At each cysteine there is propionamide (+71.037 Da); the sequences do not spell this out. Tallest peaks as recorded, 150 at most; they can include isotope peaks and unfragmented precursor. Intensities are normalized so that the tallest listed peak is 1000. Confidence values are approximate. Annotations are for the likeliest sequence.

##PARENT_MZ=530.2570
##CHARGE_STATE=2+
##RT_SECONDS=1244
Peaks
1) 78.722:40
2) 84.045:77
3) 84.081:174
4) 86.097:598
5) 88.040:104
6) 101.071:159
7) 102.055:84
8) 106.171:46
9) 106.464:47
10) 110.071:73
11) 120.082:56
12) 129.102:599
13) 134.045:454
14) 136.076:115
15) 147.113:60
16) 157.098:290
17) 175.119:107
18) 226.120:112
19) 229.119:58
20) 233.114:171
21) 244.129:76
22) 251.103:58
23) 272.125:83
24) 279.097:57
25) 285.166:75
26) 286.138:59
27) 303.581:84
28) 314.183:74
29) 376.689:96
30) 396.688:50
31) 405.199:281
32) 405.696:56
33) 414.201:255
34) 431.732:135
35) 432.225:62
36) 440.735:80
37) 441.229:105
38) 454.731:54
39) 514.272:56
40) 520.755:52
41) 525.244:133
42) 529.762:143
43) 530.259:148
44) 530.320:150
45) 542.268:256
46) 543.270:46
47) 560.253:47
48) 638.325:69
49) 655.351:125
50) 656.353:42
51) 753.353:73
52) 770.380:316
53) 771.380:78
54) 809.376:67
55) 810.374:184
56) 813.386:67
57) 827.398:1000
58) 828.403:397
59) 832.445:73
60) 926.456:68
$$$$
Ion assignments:
| m/z | ion |
|---|---|
| 827.398 | b7+ |
| 129.102 | internal-GV-CO |
| 86.097 | imm(L/I) |
| 134.045 | y1+ |
| 828.403 | b7+ isotope |
| 770.380 | b6+ |
| 157.098 | internal-GV |
| 405.199 | b7-H2O++ |
| 542.268 | b4+ |
| 414.201 | b7++ |
| 810.374 | b7-NH3+ |
| 233.114 | y2+ |
| 101.071 | a1+ |
| 530.259 | precursor++ |
| 525.244 | b4-NH3+ |
| 655.351 | b5+ |
| 88.040 | imm(D) |
| 376.689 | b6-H2O++ |
| 102.055 | imm(E) |
| 272.125 | y3-H2O+ |
| 771.380 | b6+ isotope |
| 84.045 | imm(E-H2O) |
| 285.166 | b2+ |
| 753.353 | b6-NH3+ |
| 638.325 | b5-NH3+ |
| 926.456 | b8+ |
| 809.376 | b7-H2O+ |
| 286.138 | internal-LDG |
| 229.119 | internal-LD |
| 514.272 | a4+ |
| 454.731 | b8-H2O++ |
| 543.270 | b4+ isotope |
| 656.353 | b5+ isotope |
Leading candidate: QRQELDGVD
Confidence: 0.99
Monoisotopic mass: 1058.4993 Da; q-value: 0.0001; Protein match: Glutamine-dependent NAD(+) synthetase (NADSYN1, Q3ZBF0); Species: Bos taurus

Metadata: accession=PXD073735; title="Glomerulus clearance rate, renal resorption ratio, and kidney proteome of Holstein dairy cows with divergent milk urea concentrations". The sample was sourced from Bos taurus. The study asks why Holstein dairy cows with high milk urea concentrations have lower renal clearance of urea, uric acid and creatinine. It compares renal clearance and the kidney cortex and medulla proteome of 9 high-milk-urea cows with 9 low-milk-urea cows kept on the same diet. Sample details: strain: German Holstein; material: kidney cortex and medulla; medium: total mixed ration, 15% crude protein. The proteins underwent trypsin digestion. Measured on Q Exactive HF.